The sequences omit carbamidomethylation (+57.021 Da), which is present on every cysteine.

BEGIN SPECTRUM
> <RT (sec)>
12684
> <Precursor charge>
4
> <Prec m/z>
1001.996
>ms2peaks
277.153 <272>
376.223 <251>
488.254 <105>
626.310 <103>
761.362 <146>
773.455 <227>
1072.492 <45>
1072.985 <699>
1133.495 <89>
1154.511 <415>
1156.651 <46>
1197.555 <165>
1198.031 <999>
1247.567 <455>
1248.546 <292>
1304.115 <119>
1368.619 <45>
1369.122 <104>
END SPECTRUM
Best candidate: YLVLQGVSPAQLELVSYGEERPVATGN(+0.98)DEQSWAQNR - doubtful
Precursor neutral mass: 4003.955 Da
What each peak is: b2 277.153; b3 376.223; y4 488.254; y6 761.362; b7 773.455; y19^2 1072.985; y9 1133.495; y20^2 1154.511; b11 1156.651; y21^2 1198.031; y22^2 1247.567; y10 1248.546; y23^2 1304.115; y24^2 1368.619; y24^2 13C 1369.122

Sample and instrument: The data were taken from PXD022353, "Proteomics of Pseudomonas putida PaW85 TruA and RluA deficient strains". The sample derives from Pseudomonas putida KT2440. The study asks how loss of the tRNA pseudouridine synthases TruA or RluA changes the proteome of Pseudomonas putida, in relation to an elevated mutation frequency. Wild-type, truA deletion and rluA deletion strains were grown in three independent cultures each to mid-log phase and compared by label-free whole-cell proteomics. Experimental condition: strain: PaW85 (KT2440 isogenic); material: whole cells; genotype: rluA deletion; medium: M9 glucose + casamino acids; time: mid-log phase. The protease used was trypsin. Data were collected on LTQ Orbitrap XL.